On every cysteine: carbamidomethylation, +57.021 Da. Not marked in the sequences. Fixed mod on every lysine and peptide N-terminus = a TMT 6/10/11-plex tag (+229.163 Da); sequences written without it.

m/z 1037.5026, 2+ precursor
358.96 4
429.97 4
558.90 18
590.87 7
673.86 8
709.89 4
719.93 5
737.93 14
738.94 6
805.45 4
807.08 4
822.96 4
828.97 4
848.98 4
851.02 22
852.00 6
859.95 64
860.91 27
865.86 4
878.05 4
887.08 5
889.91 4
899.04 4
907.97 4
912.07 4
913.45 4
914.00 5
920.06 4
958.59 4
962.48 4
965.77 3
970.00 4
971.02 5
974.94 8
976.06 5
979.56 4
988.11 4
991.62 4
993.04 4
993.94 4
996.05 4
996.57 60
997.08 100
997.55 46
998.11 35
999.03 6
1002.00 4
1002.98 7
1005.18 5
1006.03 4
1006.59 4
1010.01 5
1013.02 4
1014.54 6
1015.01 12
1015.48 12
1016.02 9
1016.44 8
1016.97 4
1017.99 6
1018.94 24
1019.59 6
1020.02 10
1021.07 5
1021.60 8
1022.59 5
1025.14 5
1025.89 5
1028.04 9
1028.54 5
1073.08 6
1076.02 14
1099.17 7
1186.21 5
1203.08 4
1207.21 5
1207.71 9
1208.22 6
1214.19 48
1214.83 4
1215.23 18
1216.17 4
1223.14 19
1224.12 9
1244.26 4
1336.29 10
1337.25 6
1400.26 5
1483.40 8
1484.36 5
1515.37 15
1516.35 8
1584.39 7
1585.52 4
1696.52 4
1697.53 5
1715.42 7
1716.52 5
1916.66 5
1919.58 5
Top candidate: EMTFIFTDGEDEALAR
Probability correct: 99%
PTMs: only the fixed ones
Cleavages seen: 10 of 15
Protein's organism: Homo sapiens
Residues the ladder does not order: E1-M2, G9-E10, A13-R16
Interpreted peaks: {"y4": 429.97, "y5": 558.90, "b3": 590.87, "y6": 673.86, "b4-H2O": 719.93, "b4": 737.93, "b4 isotope": 738.94, "b5": 851.02, "b5 isotope": 852.00, "y8": 859.95, "y8 isotope": 860.91, "parent-H2O++": 1028.04, "y10": 1076.02, "b7": 1099.17, "a8": 1186.21, "b8": 1214.19, "y11": 1223.14, "y11 isotope": 1224.12, "y12": 1336.29, "y12 isotope": 1337.25, "b10": 1400.26, "y13": 1483.40, "y13 isotope": 1484.36, "b11": 1515.37, "b11 isotope": 1516.35, "y14": 1584.39, "y14 isotope": 1585.52}

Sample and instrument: Material from Homo sapiens was analysed. Capsules decellularized, lysed in SDS, S-trap trypsin digestion, TMT 11-plex labeling, pH 9 reversed-phase step elution by ACN percentage, then low-pH C18 nanoLC on Orbitrap Fusion with MS3 reporter detection. Recorded for this sample: material: lens capsule; fraction: 17% acetonitrile elution step. Proteins were digested with trypsin. Fragment spectra were generated by CID and measured on Orbitrap Fusion. Low-resolution MS/MS; allow 0.5 m/z on fragment masses.